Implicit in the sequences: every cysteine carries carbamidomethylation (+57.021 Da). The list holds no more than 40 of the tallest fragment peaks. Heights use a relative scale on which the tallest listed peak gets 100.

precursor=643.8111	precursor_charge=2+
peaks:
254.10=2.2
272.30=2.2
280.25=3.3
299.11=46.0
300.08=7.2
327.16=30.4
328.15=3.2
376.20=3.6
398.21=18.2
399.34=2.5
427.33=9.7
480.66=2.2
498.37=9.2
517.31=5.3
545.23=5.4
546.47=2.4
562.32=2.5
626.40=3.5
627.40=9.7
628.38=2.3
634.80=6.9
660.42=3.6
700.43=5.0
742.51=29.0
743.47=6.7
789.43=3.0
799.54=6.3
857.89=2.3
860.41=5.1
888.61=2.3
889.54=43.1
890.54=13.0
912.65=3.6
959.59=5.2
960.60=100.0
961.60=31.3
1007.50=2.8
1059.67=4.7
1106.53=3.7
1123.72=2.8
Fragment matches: 280.25 = y(2), 427.33 = y(3), 498.37 = y(4), 627.40 = y(5), 742.51 = y(6), 889.54 = y(7), 960.60 = y(8), 1123.72 = y(9), 562.32 = y(9)^2+, 327.16 = b(2), 398.21 = b(3), 545.23 = b(4), 660.42 = b(5), 789.43 = b(6), 860.41 = b(7), 1007.50 = b(8), 299.11 = a(2), 517.31 = a(4), 399.34 = b(3) M+1, 628.38 = y(5) M+1, 743.47 = y(6) M+1, 890.54 = y(7) M+1, 961.60 = y(8) M+1
Ranked matches: {"YYAFDEAFVR[+6.0201]": "99%"}
Modifications: a heavy SILAC label on R10
Formula: C56[13C]6H81N13O17
Mass error: +0.1 ppm
Bond coverage: 8 of 9
Source protein: Acidic fibroblast growth factor intracellular-binding protein (FIBP, O43427)
Location: 96-105
Order not fixed by the main ion series: V9-R10

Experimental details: Sample from Homo sapiens. Affinity purification of GFP-tagged H/ACA RNP proteins (NAF1, NHP2, GAR1) from inducible HEK293 cells with SILAC labelling against control cells without the tagged protein. The aim is to map the interactome and the assembly intermediates of box H/ACA RNPs. Experimental condition: strain: Flp-In T-REx 293; material: cells; time: 3 h induction. Cleaved with trypsin. The instrument was LTQ Orbitrap Elite. Fragment tolerance: 0.5 m/z.